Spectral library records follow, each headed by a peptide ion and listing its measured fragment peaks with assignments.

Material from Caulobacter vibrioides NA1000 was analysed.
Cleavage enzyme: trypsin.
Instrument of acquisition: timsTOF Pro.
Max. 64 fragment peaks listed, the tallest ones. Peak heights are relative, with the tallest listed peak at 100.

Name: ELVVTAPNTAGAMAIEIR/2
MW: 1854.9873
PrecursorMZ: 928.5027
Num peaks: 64
215.1350 5
243.1345 11 b2
282.1822 4
295.1414 4
300.1882 3
302.1343 3
314.1694 5 int(AIE)
324.1913 9 b3-H2O
342.2014 32 b3
353.2171 4
384.1882 3 int(TAPN)
397.2101 12
401.2021 6
413.2427 6
413.2757 7 a4
415.2165 5
417.2478 6 y3
423.2566 3 b4-H2O
425.2404 5
441.2705 21 b4
443.2523 3
482.2592 4
496.2770 39
500.2699 3
506.2945 9
512.2382 3
514.2897 20
524.3096 23 b5-H2O
530.3297 5 y4
542.3185 16 b5
550.3228 5
556.2687 3
567.3563 5
569.3342 4
577.3340 8
584.2901 3
585.3582 4 a6
595.3468 48 b6-H2O
601.3671 8 y5
613.3553 34 b6
732.4112 7 y6
803.4433 6 y7
807.4429 5 y16^2
808.4249 4
860.4646 22 y8
920.9896 7
931.5042 12 y9
1032.5582 4 y10
1146.5946 4 y11
1226.6410 5
1243.5994 3
1243.6418 100 y12
1243.6530 19
1314.6730 12
1314.6809 17 y13
1315.6832 18 y13 iso1
1415.7313 4 y14
1415.7356 4
1416.7527 5
1496.7932 5 y15-H2O
1514.8107 8 y15
1837.9912 5
1856.0106 21
1857.8202 4
Estimated probability: 99%

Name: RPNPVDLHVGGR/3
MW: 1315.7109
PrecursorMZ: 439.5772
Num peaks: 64
233.1306 3 b4^2
233.1403 3
237.1519 3
251.1507 5 int(LH)
254.1410 4
254.1587 4 b2
263.6422 4
272.1335 8 y3-NH3
289.1523 18
289.1613 25 y3
306.1622 5
312.1524 6 int(PVD)
318.0867 4
319.6864 9 y6^2
346.1994 4
350.2212 4
351.1742 4 b3-NH3
354.1768 4
356.6068 3
361.1958 4
366.1750 5 int(DLH)
368.2018 18 b3
369.6974 4
371.2084 4 y4-NH3
373.6296 4
387.2007 3
388.2308 87 y4
398.2164 4
419.8936 3
425.7385 3
426.1956 3 int(NPVD)
433.5704 3 precursor-H2O^3
465.2509 5 b4
497.1242 3
508.2660 6 y5-NH3
525.2910 35 y5
525.2958 8
534.3040 5
536.3356 14
554.2883 6
562.3535 3
572.2734 3
581.3503 6
590.3362 5
601.2752 3
607.3690 3
608.3494 4
608.3710 4
610.3764 3
638.3691 7 y6
661.3466 3 b6-H2O
662.3196 12 b6-NH3
679.3492 100 b6
733.3471 11
738.3776 3
753.3916 17 y7
755.4006 4
764.4399 16 a7
765.4599 3
774.4229 5 b7-H2O
779.3371 3
792.4316 31 b7
793.4504 5
884.5137 3
Estimated probability: 99%

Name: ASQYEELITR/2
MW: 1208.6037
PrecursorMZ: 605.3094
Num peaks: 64
216.0976 3 int(SQ)
247.1083 5
259.0951 2 int(EE)
264.1309 2
269.1255 9 b3-H2O
275.1002 3 int(YE-H2O)
276.1675 15 y2
287.1338 6 b3
293.1119 4 int(YE)
379.1623 2 int(SQY)
389.1478 3
389.2485 24 y3
404.1454 9 int(YEE-H2O)
405.1756 3
416.1766 2
422.1551 3 int(YEE)
422.2070 3 a4
432.1899 2 b4-H2O
450.2002 9 b4
485.2624 2 int(EELI)
501.1582 3
502.3353 37 y4
509.1996 2
533.1885 9
535.2316 3
537.7580 4
544.2069 4
550.2184 2 int(QYEE)
551.2446 2 a5
552.2789 3
562.2083 4 b5-NH3
562.2365 2
564.2610 2
567.2725 5
574.7807 7
579.2444 5 b5
613.3707 8 y5-H2O
619.2222 3
631.3777 59 y5
646.2745 7
708.2870 4 b6
738.3625 7
740.3575 4
742.4089 9 y6-H2O
757.3561 2
760.4200 97 y6
821.3728 5 b7
839.4095 11
842.4009 2
905.4727 8 y7-H2O
923.4836 100 y7
923.5043 3
945.3196 3
999.4399 7
1001.4321 4
1033.5309 60 y8-H2O
1034.5182 19 y8-NH3
1051.5399 34 y8
1121.5497 10 y9-NH3
1130.5380 3
1138.5715 7 y9
1149.3965 3
1174.5778 9
1208.5616 3
Estimated probability: 99%

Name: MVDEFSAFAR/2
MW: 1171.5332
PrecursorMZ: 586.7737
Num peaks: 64
203.1193 3 a2
245.0695 3
264.1696 2
276.1314 2
277.1191 5 int(EF)
282.1133 2
307.6419 2
343.1652 2
344.1454 2 int(VDE)
346.1423 17 b3
347.1252 2
367.9366 2
374.1336 2
376.1951 3 y3-NH3
393.2224 3 y3
403.1815 2
427.5539 2
445.2082 3
447.1894 3 a4
447.2169 2
449.1765 2
464.2574 10 y4
475.1858 4 b4
477.1918 2
479.1808 2
487.7346 2
488.2104 2
504.2474 5
517.3059 3
521.7564 2
532.2042 2
533.2152 3
540.7577 2
546.2913 3
551.2924 45 y5
562.2669 4
563.9506 2
565.3015 2
565.8053 5
578.2389 2
594.2600 3
595.3177 2
625.3301 2
664.2791 2
693.3527 2
698.3605 36 y6
731.4034 5
745.3267 2
762.3966 2
809.3984 7 y7-H2O
817.4080 2
819.4240 2
827.4028 36 y7
830.3953 4
872.0941 2
897.4380 10
924.4185 13 y8-H2O
926.4037 5
942.4305 100 y8
957.8082 2
958.8066 4
1025.5006 2
1041.5020 15 y9
1173.5504 11
Estimated probability: 99%